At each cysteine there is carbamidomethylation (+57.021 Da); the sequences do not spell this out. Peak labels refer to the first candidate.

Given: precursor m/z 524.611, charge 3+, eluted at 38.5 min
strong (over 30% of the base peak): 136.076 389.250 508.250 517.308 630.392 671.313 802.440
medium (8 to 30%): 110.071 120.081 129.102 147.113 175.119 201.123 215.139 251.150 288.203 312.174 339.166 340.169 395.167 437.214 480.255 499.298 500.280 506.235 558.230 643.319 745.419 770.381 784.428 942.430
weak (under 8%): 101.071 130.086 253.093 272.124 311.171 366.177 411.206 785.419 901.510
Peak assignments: imm. Q (101.071); imm. H (110.071); imm. Y (136.076); y1 (175.119); internal-TL (215.139); b2 (251.150); internal-HD (253.093); internal-VGD (272.124); y2 (288.203); b3 (366.177); y3 (389.250); internal-HDAA (395.167); b4 (437.214); a5 (480.255); y4-H2O (499.298); y4-NH3 (500.280); b5 (508.250); y4 (517.308); y5 (630.392); a6 (643.319); b6 (671.313); y6 (745.419); b7 (770.381); y7-H2O (784.428); y7-NH3 (785.419); y7 (802.440); y8 (901.510); b9 (942.430)
Candidate: LHDAAYVGDLQTLR [0.99]
Chemical formula: C69H110N20O22 | Calculated monoisotopic mass: 1570.8104 Da | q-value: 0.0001 | Protein match: Ankyrin repeat and SOCS box protein 1 (ASB1, Q9Y576) | Measured neutral mass: 1570.811 Da

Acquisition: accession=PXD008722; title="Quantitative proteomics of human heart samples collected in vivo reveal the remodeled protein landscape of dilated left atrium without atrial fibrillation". Taxonomy: Homo sapiens. Sample details: material: right atrium biopsy; clinical group: mitral valve regurgitation; fraction: 12. Protein cleavage by trypsin. These are HCD spectra acquired on Q Exactive.